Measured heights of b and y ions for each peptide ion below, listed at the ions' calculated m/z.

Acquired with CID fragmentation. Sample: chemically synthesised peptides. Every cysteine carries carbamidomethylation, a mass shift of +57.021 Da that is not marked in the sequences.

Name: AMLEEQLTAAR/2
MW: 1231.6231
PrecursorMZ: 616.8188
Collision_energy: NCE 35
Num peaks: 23
175.1190 5 y1
203.0849 13 b2
246.1561 21 y2
316.1689 14 b3
317.1932 61 y3
330.1954 1 y6++
394.7167 1 y7++
418.2408 81 y4
445.2115 17 b4
459.2380 2 y8++
515.7800 100 y9++
531.3250 35 y5
574.2542 18 b5
581.3002 9 y10++
659.3835 34 y6
702.3127 21 b6
788.4261 55 y7
815.3968 47 b7
916.4445 44 b8
917.4687 73 y8
987.4816 19 b9
1030.5527 40 y9
1058.5187 18 b10

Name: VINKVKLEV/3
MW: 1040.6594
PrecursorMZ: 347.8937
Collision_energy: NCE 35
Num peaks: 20
118.0863 6 y1
213.1598 14 b2
228.1525 1 b4++
247.1288 1 y2
277.6867 1 b5++
294.1918 3 y5++
327.2027 6 b3
341.7342 35 b6++
358.2393 1 y6++
360.2129 1 y3
398.2762 2 b7++
415.2607 51 y7++
455.2976 2 b4
462.7975 49 b8++
471.8028 100 y8++
488.3079 6 y4
554.3661 1 b5
587.3763 3 y5
715.4713 1 y6
795.5451 1 b7

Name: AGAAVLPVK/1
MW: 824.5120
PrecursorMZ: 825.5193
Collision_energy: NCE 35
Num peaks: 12
246.1812 2 y2
271.1401 7 b4
343.2340 100 y3
370.2085 21 b5
456.3181 37 y4
483.2926 29 b6
555.3865 10 y5
580.3453 9 b7
626.4236 6 y6
679.4138 12 b8
697.4607 6 y7
754.4822 1 y8

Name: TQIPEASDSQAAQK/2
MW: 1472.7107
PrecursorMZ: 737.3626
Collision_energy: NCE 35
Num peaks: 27
230.1135 14 b2
275.1714 1 y2
343.1976 19 b3
346.2085 1 y3
417.2456 2 y4
440.2504 1 b4
545.3042 1 y5
566.2675 11 y11++
569.2930 1 b5
622.8095 16 y12++
632.3362 3 y6
640.3301 3 b6
686.8388 1 y13++
727.3621 3 b7
747.3632 2 y7
834.3952 6 y8
842.3890 1 b8
905.4323 4 y9
929.4211 1 b9
1034.4749 1 y10
1057.4796 2 b10
1128.5167 1 b11
1131.5277 100 y11
1199.5538 2 b12
1244.6117 10 y12
1327.6124 2 b13
1372.6703 1 y13

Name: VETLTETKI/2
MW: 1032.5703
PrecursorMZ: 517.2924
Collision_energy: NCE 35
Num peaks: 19
229.1183 38 b2
260.1969 8 y2
296.1711 1 y5++
330.1660 12 b3
352.7131 1 y6++
361.2445 12 y3
403.2369 3 y7++
443.2500 15 b4
451.7451 50 b8++
467.7582 3 y8++
490.2871 13 y4
544.2977 9 b5
591.3348 29 y5
673.3403 10 b6
704.4189 16 y6
774.3880 18 b7
805.4666 100 y7
902.4829 42 b8
934.5092 4 y8